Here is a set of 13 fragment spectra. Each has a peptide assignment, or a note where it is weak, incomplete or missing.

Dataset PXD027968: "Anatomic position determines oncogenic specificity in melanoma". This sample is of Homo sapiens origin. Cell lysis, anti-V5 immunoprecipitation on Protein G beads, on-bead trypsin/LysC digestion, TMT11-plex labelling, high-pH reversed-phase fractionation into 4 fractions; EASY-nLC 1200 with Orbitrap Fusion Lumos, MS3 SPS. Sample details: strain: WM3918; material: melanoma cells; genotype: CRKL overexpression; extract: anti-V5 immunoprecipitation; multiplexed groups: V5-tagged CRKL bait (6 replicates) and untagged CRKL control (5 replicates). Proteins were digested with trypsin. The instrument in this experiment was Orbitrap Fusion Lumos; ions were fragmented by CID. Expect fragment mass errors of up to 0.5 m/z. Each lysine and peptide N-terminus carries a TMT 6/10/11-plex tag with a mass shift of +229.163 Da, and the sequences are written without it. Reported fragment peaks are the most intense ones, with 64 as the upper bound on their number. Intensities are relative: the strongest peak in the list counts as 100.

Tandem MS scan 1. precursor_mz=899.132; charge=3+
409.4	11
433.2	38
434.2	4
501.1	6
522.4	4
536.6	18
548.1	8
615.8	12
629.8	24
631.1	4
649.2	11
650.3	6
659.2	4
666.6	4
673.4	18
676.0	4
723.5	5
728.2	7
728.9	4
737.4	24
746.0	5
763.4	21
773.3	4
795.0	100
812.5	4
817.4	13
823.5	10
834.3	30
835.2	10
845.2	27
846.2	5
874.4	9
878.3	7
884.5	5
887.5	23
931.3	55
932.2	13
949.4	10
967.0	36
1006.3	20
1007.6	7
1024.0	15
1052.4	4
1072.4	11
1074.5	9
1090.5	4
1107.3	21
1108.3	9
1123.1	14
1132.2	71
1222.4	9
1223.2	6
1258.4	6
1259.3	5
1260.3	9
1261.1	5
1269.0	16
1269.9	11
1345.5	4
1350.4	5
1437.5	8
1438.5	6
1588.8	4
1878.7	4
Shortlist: {"KTEPSAWSQDTGDANTN[+0.9840]GK": "almost certain"}
Cleavages seen: 14 of 18
Source protein: Protein LYRIC (MTDH, Q86UE4)
Order taken from the database: K1-E3, P4-S5, G18-K19
Identified fragments: b3^2 at 409.4, y2 at 433.2, y2 13C at 434.2, b5^2 at 501.1, b6^2 at 536.6, y3 at 548.1, b7^2 at 629.8, y4 at 649.2, y4 13C at 650.3, y11-H2O^2 at 666.6, b8^2 at 673.4, b9-H2O^2 at 728.2, b9^2 at 737.4, y5 at 763.4, b10^2 at 795.0, y13^2 at 812.5, b3 at 817.4, y6 at 834.3, y6 13C at 835.2, b11^2 at 845.2, b12^2 at 874.4, b13^2 at 931.3, y7 at 949.4, b14^2 at 967.0, y8 at 1006.3, b15^2 at 1024.0, b6 at 1072.4, b16^2 at 1074.5, y9 at 1107.3, y9 13C at 1108.3, b17-H2O^2 at 1123.1, b17^2 at 1132.2, y10 at 1222.4, y10 13C at 1223.2, b8 at 1345.5, y11 at 1350.4, y12 at 1437.5, y12 13C at 1438.5, b10 at 1588.8, y16 at 1878.7

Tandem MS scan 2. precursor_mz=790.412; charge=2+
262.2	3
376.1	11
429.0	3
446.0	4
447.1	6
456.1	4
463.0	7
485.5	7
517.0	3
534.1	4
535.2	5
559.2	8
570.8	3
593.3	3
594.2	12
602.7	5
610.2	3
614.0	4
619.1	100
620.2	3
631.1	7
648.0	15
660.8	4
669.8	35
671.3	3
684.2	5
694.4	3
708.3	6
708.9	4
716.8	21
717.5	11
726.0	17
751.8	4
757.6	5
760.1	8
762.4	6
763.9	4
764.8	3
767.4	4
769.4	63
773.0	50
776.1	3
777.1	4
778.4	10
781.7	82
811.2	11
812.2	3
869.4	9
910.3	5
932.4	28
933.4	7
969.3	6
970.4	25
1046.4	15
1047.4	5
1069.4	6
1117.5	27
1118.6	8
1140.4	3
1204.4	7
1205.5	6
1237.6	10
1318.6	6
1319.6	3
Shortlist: {"IIDVVYNASNNE": "almost certain"}
Cleavages seen: 9 of 11
Source protein: Small ribosomal subunit protein eS8 (RPS8, P62241)
Order taken from the database: D3-V4, N11-E12
Identified fragments: y3 at 376.1, y4-NH3 at 446.0, b2 at 456.1, y4 at 463.0, y5-NH3 at 517.0, y5 at 534.1, y6-NH3 at 631.1, y6 at 648.0, b5 at 769.4, y7 at 811.2, y7 13C at 812.2, y8 at 910.3, b6 at 932.4, b6 13C at 933.4, b7 at 1046.4, b7 13C at 1047.4, b8 at 1117.5, b8 13C at 1118.6, b9 at 1204.4, b9 13C at 1205.5, y11 at 1237.6, b10 at 1318.6, b10 13C at 1319.6

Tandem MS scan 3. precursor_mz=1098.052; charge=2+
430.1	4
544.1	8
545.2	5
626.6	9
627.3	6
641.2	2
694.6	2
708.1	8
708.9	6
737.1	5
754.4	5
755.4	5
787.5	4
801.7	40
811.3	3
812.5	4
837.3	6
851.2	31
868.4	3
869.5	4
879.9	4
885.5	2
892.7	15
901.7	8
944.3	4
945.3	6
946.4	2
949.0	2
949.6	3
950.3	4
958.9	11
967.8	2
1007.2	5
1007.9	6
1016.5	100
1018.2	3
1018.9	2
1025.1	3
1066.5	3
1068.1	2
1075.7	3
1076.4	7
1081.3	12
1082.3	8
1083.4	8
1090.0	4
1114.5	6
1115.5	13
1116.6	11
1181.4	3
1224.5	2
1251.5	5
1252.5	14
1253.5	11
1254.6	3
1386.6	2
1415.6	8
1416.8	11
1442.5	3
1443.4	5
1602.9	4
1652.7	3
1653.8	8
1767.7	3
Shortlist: {"SINPLGGFVHYGEVTNDF": "almost certain"}
Cleavages seen: 8 of 17
Source protein: Large ribosomal subunit protein uL3 (RPL3, P39023)
Order taken from the database: S1-I2, F8-V9, Y11-F18
Identified fragments: b2 at 430.1, b3 at 544.1, b10^2 at 626.6, b4 at 641.2, b5 at 754.4, b6 at 811.3, b7-NH3 at 851.2, b7 at 868.4, y8 at 944.3, y9 at 1081.3, y9 13C at 1082.3, b9 at 1114.5, b10 at 1251.5

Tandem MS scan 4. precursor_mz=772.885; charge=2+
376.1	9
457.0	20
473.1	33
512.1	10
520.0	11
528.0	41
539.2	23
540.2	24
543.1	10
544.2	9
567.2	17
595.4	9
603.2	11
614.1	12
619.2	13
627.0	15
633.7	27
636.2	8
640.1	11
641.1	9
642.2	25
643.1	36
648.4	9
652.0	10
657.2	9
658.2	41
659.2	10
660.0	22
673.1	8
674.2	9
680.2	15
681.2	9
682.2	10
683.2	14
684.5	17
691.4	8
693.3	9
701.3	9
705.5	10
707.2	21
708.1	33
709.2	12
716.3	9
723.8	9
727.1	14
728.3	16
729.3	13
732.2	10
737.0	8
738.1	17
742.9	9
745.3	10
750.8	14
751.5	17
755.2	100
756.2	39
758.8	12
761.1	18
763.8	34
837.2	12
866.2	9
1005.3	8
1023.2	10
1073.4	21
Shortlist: {"FYPAEWQDFL": "about even"}
Identified fragments: a2 at 512.1, b2 at 540.2, b3-H2O at 619.2, a4 at 680.2, y5 at 708.1, y5 13C at 709.2, prec-H2O^2 at 763.8, y6 or b5 at 837.2, y8 or b6-H2O at 1005.3, b6 at 1023.2

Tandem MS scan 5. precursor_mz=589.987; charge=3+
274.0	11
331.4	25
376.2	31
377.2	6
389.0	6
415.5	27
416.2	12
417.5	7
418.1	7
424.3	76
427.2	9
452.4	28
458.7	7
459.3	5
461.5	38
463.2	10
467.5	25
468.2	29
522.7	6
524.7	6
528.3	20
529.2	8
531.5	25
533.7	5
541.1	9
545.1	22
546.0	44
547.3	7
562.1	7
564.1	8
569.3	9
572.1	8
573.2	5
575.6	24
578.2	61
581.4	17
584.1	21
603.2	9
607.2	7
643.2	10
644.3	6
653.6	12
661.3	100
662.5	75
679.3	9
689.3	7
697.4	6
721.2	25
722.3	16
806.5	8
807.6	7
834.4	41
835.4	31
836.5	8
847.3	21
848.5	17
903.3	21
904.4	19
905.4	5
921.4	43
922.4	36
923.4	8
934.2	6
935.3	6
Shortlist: no peptide assigned

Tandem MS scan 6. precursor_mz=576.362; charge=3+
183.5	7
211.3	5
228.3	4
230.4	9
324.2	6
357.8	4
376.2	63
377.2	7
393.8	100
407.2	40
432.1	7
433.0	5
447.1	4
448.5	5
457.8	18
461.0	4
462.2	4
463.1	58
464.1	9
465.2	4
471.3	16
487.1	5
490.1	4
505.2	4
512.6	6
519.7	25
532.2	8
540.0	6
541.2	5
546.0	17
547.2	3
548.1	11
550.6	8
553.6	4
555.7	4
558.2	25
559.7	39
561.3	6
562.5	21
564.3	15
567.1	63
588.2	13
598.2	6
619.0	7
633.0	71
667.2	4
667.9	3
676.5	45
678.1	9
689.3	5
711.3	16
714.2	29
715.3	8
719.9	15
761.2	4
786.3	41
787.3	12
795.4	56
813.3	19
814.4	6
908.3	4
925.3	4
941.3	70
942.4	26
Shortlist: {"LEEIVQPIISK": "almost certain"}
Cleavages seen: 7 of 10
Source protein: Endoplasmic reticulum chaperone BiP (HSPA5, P11021)
Order taken from the database: L1-E3
Identified fragments: y1 at 376.2, y1 13C at 377.2, y5^2 at 393.8, b5^2 at 407.2, y6^2 at 457.8, y2 at 463.1, y2 13C at 464.1, b6^2 at 471.3, b7^2 at 519.7, y3-H2O at 558.2, y8^2 at 564.3, b8-H2O^2 at 567.1, b9^2 at 633.0, b10-H2O^2 at 667.2, b10^2 at 676.5, y4 at 689.3, b4 at 714.2, b4 13C at 715.3, y5 at 786.3, y5 13C at 787.3, b5 at 813.3, b5 13C at 814.4, b6 at 941.3, b6 13C at 942.4

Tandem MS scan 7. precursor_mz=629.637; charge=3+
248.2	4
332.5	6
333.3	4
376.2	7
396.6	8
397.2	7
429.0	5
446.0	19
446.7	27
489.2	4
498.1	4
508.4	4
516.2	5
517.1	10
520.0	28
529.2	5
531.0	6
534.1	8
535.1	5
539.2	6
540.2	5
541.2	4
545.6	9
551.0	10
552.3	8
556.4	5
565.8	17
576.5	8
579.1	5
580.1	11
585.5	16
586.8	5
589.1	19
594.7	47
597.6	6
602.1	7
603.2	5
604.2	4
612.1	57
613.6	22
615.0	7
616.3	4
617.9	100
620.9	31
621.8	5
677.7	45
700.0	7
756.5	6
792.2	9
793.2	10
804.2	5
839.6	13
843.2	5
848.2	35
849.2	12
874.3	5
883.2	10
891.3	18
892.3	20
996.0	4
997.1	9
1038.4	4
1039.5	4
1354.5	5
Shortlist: {"SSFLQVFNNSPDESS": "highly likely"}
Cleavages seen: 7 of 14
Source protein: Protein transport protein Sec23A (SEC23A, Q15436)
Order taken from the database: S1-F3, L4-Q5, P11-E13
Identified fragments: b6^2 at 446.0, b7^2 at 520.0, y5 at 534.1, b3 at 551.0, y6 at 620.9, y6 13C at 621.8, b10^2 at 677.7, b5 at 792.2, b13^2 at 848.2, b6-NH3 at 874.3, b6 at 891.3, b7 at 1038.4

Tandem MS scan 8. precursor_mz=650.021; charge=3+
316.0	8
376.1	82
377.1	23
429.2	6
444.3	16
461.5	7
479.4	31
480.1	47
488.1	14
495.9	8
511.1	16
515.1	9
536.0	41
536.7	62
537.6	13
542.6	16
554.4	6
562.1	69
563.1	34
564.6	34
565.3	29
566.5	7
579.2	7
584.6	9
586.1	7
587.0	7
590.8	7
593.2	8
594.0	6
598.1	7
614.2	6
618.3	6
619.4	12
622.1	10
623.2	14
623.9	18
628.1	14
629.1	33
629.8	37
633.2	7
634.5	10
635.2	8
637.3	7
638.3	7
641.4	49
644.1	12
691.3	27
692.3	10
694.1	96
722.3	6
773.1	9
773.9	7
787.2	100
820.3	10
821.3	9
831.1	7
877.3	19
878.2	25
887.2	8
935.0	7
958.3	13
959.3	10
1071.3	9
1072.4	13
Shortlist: {"ATEVAADALGEEWK": "almost certain"}
Cleavages seen: 8 of 13
Source protein: Small ribosomal subunit protein eS6 (RPS6, P62753)
Order taken from the database: A1-T2, E3-D7
Identified fragments: y1 at 376.1, y1 13C at 377.1, b7^2 at 444.3, b8^2 at 480.1, y6^2 at 495.9, b9^2 at 536.7, y2 at 562.1, y2 13C at 563.1, b10^2 at 564.6, b11^2 at 629.1, prec-H2O^3 at 644.1, y3 at 691.3, y3 13C at 692.3, b12^2 at 694.1, y12^2 at 773.9, b13^2 at 787.2, y4 at 820.3, y5 at 877.3, b7 at 887.2, b8 at 958.3, b8 13C at 959.3, b9 at 1071.3

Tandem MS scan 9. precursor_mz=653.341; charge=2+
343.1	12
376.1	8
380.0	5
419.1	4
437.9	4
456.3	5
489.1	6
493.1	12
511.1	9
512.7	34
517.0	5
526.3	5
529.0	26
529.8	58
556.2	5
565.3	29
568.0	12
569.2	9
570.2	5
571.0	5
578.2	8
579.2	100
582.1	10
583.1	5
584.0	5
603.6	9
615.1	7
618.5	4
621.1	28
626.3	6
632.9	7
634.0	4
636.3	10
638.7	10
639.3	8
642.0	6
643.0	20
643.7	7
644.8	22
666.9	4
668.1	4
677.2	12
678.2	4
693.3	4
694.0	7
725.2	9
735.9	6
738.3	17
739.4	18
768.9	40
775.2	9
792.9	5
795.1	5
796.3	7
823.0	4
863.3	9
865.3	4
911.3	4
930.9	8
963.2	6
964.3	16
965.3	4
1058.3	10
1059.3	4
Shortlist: {"LPAAGVGDM[+15.9949]VM": "about even"}
Identified fragments: b1 at 343.1, b3-H2O or y4-H2O at 493.1, y4 or b3 at 511.1, y5 at 568.0, b4 at 582.1, b5 at 639.3, b6 at 738.3, y8 at 795.1, y10 at 963.2

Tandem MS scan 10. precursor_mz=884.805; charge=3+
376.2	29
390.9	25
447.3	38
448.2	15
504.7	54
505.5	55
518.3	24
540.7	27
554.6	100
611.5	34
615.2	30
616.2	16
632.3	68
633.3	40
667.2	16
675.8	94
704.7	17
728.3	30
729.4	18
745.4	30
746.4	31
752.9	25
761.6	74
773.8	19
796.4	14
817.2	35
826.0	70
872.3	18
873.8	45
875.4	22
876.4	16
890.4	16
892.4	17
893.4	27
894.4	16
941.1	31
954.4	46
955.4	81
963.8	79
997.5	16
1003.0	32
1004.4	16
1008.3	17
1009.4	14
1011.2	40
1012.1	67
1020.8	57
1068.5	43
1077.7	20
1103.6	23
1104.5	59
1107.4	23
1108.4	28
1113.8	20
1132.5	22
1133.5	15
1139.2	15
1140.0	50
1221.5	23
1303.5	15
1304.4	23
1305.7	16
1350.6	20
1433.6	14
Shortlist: {"LGEHNIDVLEGN[-17.0265]EQFINAAK": "more likely than not"}
Identified fragments: y1 at 376.2, b5^2 at 390.9, y2 at 447.3, y2 13C at 448.2, b7^2 at 504.7, y3 at 518.3, b8^2 at 554.6, y4 at 632.3, b10^2 at 675.8, y5 at 745.4, y12^2 at 773.8, b13^2 at 817.2, b6-H2O or y6-NH3 at 875.4, y6 at 892.4, b6 at 893.4, b6 13C at 894.4, b15^2 at 954.4, b7 at 1008.3, b16^2 at 1011.2, y7 at 1020.8, b17^2 at 1068.5, b18^2 at 1103.6, b19^2 at 1139.2, y10 at 1303.5

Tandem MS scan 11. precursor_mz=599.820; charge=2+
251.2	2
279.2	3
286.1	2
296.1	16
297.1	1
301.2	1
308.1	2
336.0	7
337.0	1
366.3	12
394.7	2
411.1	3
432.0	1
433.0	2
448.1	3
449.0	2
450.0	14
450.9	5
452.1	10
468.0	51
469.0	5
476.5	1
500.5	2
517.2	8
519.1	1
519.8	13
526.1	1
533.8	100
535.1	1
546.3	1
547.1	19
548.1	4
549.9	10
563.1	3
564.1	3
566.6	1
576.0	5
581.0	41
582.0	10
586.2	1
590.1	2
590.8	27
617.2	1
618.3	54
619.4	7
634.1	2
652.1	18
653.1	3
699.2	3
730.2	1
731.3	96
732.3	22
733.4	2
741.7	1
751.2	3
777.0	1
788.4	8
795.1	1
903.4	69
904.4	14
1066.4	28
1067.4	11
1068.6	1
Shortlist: {"AFVAIGDYN": "almost certain"}
Cleavages seen: 7 of 8
Source protein: Small ribosomal subunit protein uS5 (RPS2, P15880)
Order taken from the database: A1-F2
Identified fragments: y2 at 296.1, y3 at 411.1, b2 at 448.1, y4-H2O at 450.0, y4 at 468.0, y4 13C at 469.0, b3 at 547.1, b3 13C at 548.1, y5-H2O at 563.1, y5-NH3 at 564.1, y5 at 581.0, y5 13C at 582.0, prec-H2O^2 at 590.8, b4 at 618.3, b4 13C at 619.4, y6 at 652.1, y6 13C at 653.1, b5 at 731.3, b5 13C at 732.3, y7 at 751.2, b6 at 788.4, b7 at 903.4, b7 13C at 904.4, b8 at 1066.4, b8 13C at 1067.4

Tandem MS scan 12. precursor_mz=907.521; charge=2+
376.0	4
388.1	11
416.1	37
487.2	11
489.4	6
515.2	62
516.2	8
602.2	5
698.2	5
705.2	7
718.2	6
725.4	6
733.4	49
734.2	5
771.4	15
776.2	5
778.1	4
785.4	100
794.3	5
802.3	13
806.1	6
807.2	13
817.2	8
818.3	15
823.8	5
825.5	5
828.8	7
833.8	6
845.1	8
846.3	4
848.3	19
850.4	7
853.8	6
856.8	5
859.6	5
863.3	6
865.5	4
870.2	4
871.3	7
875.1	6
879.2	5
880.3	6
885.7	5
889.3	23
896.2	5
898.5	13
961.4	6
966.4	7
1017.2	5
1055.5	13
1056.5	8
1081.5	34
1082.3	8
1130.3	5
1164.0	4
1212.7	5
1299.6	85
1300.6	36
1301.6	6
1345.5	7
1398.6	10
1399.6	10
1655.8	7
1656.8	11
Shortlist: {"WVPLQIDMKPE": "almost certain"}
Cleavages seen: 8 of 10
Source protein: La-related protein 1 (LARP1, Q6PKG0)
Order taken from the database: P3-L4, P10-E11
Identified fragments: a1 at 388.1, b1 at 416.1, a2 at 487.2, b2 at 515.2, b2 13C at 516.2, y3 at 602.2, b4 at 725.4, y4 at 733.4, y4 13C at 734.2, b9^2 at 785.4, y5 at 848.3, prec-H2O^2 at 898.5, y6 at 961.4, b6 at 966.4, b7 at 1081.5, b7 13C at 1082.3, y9 at 1299.6, y9 13C at 1300.6, y10 at 1398.6, y10 13C at 1399.6

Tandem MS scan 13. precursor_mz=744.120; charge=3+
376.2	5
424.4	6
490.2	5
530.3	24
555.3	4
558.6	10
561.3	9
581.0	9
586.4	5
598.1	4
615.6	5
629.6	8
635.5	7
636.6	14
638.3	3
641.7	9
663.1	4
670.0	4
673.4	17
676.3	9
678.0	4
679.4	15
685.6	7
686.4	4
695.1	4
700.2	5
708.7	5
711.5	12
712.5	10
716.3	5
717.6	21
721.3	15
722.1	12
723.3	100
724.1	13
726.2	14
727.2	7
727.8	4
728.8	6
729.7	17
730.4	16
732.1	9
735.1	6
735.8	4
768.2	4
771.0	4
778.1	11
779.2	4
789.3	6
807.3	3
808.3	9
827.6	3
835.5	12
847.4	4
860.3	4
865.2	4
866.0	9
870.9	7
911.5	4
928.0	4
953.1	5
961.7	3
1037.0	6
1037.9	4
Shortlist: {"KLFPDTPLALDANK": "almost certain"}
Cleavages seen: 8 of 13
Source protein: Interleukin enhancer-binding factor 3 (ILF3, Q12906)
Order taken from the database: K1-D5, L8-A9
Identified fragments: y1 at 376.2, y2 at 490.2, b5^2 at 530.3, y3 at 561.3, b6^2 at 581.0, y9^2 at 586.4, b7^2 at 629.6, y4 at 676.3, b9^2 at 721.3, b10^2 at 778.1, b11^2 at 835.5, b13^2 at 928.0